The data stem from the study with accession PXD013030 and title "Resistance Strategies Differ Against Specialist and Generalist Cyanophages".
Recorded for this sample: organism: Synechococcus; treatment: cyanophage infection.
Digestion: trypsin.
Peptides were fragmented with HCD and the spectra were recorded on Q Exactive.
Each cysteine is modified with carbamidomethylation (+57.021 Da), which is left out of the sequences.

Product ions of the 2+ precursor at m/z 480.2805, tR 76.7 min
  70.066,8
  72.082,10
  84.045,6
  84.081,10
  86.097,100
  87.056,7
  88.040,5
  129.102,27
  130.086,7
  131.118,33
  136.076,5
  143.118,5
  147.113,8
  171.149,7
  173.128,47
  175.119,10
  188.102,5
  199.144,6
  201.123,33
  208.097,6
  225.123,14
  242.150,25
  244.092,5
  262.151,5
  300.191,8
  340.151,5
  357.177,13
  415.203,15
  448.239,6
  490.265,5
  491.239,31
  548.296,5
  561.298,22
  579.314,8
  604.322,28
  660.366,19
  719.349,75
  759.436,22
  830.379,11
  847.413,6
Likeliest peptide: TVVVAVESR
How sure: very strong, 99%
Runners-up: none found
Mods: none
Chemical formula: C41H74N12O14
Calculated mass: 958.5447 Da
Mass error: +1.8 ppm
Share of listed intensity explained: 28%
Cleavages seen: 6 of 8
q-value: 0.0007
Measured neutral mass: 958.546 Da
Order not shown by the fragments: T1-V2, V6-E7
Identified fragments:
- 175.119: y1
- 262.151: y2
- 490.265: y4
- 561.298: y5
- 660.366: y6
- 759.436: y7
- 201.123: b2
- 300.191: b3
- 173.128: a2
- 72.082: Imm-V
- 84.045: Imm-E-H2O
Probably co-isolated: LQDIGCVR, 2+, precursor 480.75. Ions: b2 242.150, b3 357.177, y4 491.239, y5 604.322, y6 719.349, y7 847.413